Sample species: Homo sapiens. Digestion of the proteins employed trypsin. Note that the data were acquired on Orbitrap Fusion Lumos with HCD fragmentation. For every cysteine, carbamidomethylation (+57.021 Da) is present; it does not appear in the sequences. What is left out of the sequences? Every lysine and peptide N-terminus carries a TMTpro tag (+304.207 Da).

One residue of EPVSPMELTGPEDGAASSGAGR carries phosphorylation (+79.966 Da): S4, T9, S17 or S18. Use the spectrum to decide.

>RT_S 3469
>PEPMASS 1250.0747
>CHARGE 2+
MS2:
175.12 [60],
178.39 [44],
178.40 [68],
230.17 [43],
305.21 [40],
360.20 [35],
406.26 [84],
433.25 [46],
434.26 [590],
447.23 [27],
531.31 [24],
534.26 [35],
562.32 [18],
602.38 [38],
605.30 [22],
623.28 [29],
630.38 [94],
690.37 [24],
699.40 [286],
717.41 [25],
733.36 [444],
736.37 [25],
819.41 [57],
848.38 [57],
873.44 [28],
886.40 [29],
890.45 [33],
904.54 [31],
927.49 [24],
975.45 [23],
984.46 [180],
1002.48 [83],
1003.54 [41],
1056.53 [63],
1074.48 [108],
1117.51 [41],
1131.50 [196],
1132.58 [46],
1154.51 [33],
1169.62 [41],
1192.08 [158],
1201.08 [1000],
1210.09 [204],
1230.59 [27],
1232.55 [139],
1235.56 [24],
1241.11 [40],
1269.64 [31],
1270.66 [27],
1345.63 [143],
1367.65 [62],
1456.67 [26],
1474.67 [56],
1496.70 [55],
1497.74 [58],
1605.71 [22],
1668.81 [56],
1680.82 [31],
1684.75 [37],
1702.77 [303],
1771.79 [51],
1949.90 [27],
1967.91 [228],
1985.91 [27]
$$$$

Fits S4, not T9: y14 at 1232.55, y15 at 1345.63 and y18 at 1702.77. Ion(s) y9 at 733.36, y13 at 1131.50 and y18 at 1702.77: match for S4, no match for S17. The signal assigned to y9 at 733.36, y13 at 1131.50 and y18 at 1702.77 is compatible with S4 and not with S18. The site of modification is S4; the peptide is EPVS(+79.97)PMELTGPEDGAASSGAGR.

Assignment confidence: 0.99
Fragment ions: 175.12 y1 | 360.20 y4 | 447.23 y5 | 534.26 y6 | 605.30 y7 | 733.36 y9 | 848.38 y10 | 1074.48 y12 | 1131.50 y13 | 1232.55 y14 | 1345.63 y15 | 1474.67 y16 | 1605.71 y17 | 1702.77 y18 | 434.26 b1 | 531.31 b2 | 630.38 b3 | 1154.51 b7 | 1456.67 y16-H2O | 1684.75 y18-H2O | 1771.79 y19-H3PO4 | 886.40 y19-H3PO4++ | 1967.91 y21-H3PO4 | 984.46 y21-H3PO4++ | 699.40 b4-H3PO4 | 927.49 b6-H3PO4 | 1056.53 b7-H3PO4 | 1169.62 b8-H3PO4 | 1270.66 b9-H3PO4 | 1668.81 b13-H3PO4 | 406.26 a1 | 602.38 a3 | 1201.08 parent-H3PO4++ | 305.21 tag ion